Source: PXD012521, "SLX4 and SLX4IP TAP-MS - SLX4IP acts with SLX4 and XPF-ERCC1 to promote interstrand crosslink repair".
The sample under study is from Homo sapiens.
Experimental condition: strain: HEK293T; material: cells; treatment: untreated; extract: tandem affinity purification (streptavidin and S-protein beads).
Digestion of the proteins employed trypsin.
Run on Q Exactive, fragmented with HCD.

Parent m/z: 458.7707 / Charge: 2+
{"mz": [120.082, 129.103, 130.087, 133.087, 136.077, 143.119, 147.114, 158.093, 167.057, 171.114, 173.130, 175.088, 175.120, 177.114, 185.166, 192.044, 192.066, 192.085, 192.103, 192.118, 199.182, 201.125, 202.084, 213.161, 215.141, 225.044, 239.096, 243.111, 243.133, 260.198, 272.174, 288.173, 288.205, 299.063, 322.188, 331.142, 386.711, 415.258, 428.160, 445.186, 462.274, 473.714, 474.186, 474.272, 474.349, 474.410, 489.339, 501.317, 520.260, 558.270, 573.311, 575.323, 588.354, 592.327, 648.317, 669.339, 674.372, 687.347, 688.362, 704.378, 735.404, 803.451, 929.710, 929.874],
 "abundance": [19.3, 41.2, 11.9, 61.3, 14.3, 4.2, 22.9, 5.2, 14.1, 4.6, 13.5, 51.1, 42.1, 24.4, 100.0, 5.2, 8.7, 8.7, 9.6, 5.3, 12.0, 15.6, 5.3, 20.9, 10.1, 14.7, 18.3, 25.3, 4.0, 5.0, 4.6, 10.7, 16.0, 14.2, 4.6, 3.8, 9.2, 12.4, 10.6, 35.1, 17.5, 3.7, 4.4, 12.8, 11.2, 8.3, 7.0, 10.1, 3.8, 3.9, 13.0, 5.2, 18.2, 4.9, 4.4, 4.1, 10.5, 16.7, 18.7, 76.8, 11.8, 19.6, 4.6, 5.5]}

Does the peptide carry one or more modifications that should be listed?
Yes. Reportable: oxidation on W5.

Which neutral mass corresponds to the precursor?
915.527 Da, the result of (m/z minus 1.00728) times 2.

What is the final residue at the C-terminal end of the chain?
K = lysine.

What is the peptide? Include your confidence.
LVNQW(ox)IK, probability 90%

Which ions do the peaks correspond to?
147.114: y1 +K
260.198: y2 +I
462.274: y3 +W(ox)
704.378: y5 +NQ
803.451: y6 +V
213.161: b2 +LV
129.103: y1-H2O
130.087: y1-NH3
573.311: y4-NH3
687.347: y5-NH3
185.166: a2
445.186: int NQW(ox)
558.270: int NQW(ox)I

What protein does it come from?
DNA mismatch repair protein Msh2 (MSH2, P43246), residues 341 to 347.

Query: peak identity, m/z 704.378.
That's y5 at m/z 704.378, in other words the last 5 residues (NQWIK), charge 1+.

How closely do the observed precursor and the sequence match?
Compared with the calculated m/z (458.7662), the error amounts to +9.9 ppm.

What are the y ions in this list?
y1, y2, y3, y5 and y6.